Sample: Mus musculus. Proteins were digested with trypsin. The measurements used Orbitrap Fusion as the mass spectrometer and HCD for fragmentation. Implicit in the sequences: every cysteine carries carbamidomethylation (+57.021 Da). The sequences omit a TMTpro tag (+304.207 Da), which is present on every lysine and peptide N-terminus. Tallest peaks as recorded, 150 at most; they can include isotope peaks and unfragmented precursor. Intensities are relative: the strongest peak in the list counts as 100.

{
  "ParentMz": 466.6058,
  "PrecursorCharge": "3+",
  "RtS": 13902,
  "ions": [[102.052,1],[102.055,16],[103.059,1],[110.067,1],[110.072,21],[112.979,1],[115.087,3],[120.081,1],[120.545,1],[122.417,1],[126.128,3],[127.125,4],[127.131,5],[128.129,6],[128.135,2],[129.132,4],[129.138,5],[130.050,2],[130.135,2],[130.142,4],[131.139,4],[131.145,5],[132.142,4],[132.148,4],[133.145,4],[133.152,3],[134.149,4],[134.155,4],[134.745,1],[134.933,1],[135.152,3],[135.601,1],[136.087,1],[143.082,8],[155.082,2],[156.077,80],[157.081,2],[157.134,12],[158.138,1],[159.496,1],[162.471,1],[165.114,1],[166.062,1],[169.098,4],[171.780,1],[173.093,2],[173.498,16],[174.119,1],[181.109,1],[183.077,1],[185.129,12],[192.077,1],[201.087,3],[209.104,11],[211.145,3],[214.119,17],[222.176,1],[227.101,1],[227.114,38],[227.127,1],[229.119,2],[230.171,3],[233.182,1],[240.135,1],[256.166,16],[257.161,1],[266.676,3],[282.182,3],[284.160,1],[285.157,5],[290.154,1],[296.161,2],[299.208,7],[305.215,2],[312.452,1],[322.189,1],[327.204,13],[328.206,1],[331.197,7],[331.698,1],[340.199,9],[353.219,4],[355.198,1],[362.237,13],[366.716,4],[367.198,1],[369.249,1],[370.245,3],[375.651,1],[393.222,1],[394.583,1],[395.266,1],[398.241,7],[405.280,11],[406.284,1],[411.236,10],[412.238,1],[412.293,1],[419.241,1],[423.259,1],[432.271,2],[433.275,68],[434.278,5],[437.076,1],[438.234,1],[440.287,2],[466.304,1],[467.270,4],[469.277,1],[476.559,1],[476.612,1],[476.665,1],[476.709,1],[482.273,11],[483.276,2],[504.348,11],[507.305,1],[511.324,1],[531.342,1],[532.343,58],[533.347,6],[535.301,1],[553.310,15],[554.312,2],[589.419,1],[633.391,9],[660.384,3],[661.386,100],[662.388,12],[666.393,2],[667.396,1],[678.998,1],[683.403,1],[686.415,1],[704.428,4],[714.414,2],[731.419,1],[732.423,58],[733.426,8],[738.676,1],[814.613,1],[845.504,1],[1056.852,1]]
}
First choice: GAVEALAAALAH
How sure: 99%
Mass error: -3.1 ppm; Backbone bonds with an ion: 11 of 11; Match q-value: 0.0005; Measured neutral mass: 1396.796 Da; Peptide ends: one end was not made by the enzyme
Peaks accounted for: y1 = 156.077, y2 = 227.114, y3 = 340.199, y4 = 411.236, y5 = 482.273, y6 = 553.310, y7 = 666.393, b1 = 362.237, b2 = 433.275, b3 = 532.343, b4 = 661.386, b5 = 732.423, b6 = 845.504, y2-H2O = 209.104, y3-H2O = 322.189, y4-H2O = 393.222, b5-H2O = 714.414, a2 = 405.280, a3 = 504.348, a4 = 633.391, a5 = 704.428, internal AA-CO = 115.087, internal AA = 143.082, internal AL-CO = 157.134, internal EA-CO = 173.093, internal EA-H2O = 183.077, internal AL = 185.129, internal EA = 201.087, internal AAA = 214.119, internal VE = 229.119, internal ALA = 256.166, internal ALAA = 327.204, immonium E = 102.055, immonium H = 110.072, intact tag = 305.215, tag reporter = 126.128, tag reporter = 127.125, tag reporter = 127.131, tag reporter = 128.129, tag reporter = 128.135, tag reporter = 129.132, tag reporter = 129.138, tag reporter = 130.135, tag reporter = 130.142, tag reporter = 131.139, tag reporter = 131.145, tag reporter = 132.142, tag reporter = 132.148, tag reporter = 133.145, tag reporter = 133.152, tag reporter = 134.149, tag reporter = 134.155, tag reporter = 135.152, immonium E isotope = 103.059, y1 isotope = 157.081, internal AL-CO isotope = 158.138, internal ALAA isotope = 328.206, a2 isotope = 406.284, y4 isotope = 412.238, b2 isotope = 434.278, y5 isotope = 483.276, b3 isotope = 533.347, y6 isotope = 554.312, b4 isotope = 662.388, y7 isotope = 667.396, b5 isotope = 733.426